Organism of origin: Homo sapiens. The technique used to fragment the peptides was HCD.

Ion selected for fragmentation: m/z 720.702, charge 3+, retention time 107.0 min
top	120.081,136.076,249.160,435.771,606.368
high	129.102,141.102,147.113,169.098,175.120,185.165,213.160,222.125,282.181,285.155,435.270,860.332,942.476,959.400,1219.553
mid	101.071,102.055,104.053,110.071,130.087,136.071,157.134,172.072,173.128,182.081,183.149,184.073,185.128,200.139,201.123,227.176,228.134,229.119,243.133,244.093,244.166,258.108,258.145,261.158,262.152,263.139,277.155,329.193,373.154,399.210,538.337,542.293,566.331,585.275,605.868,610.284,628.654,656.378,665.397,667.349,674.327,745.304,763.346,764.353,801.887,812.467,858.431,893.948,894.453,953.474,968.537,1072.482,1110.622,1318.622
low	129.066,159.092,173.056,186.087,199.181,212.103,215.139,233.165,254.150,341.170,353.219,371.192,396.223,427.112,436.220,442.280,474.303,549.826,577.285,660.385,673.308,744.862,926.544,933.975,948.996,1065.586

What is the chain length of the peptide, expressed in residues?
Residues: 19.

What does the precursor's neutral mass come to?
2159.084 Da [(m/z − 1.00728) × 3].

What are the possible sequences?
YLPAINGIVFLVDC(+57.02)ADHSR
Match confidence: 99%

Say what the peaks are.
110.071 = imm H | 120.081 = imm F | 136.076 = imm Y | 175.120 = y1 | 249.160 = a2 | 262.152 = y2 | 277.155 = b2 | 282.181 = internal LPA | 285.155 = internal ING | 373.154 = y6++ | 396.223 = internal PAIN | 399.210 = y3 | 566.331 = internal PAINGI | 585.275 = y5 | 610.284 = y10++ | 628.654 = y17+++ | 744.862 = y13++ | 745.304 = y6 | 801.887 = y14++ | 858.431 = y15++ | 860.332 = y7 | 893.948 = y16++ | 894.453 = y16++ 13C | 942.476 = y17++ | 959.400 = y8 | 1072.482 = y9 | 1219.553 = y10 | 1318.622 = y11